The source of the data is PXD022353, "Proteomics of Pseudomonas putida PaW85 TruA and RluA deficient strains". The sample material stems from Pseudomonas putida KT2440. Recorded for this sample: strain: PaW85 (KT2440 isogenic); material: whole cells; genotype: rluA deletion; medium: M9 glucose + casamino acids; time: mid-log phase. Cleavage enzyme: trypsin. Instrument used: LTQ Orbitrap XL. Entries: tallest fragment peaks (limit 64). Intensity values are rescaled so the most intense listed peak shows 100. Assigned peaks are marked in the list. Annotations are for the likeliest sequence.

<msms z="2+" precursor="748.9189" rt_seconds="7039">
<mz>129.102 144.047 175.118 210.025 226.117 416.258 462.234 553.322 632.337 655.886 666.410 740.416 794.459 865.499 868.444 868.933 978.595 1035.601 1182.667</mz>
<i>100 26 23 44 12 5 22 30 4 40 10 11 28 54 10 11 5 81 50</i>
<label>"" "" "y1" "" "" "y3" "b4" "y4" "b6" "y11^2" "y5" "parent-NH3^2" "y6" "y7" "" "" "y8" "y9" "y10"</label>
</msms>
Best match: ADKFGLAQLHQLR (confidence 0.99)
Precursor error: -1.8 ppm; Matched intensity: 64%; Species: Pseudomonas putida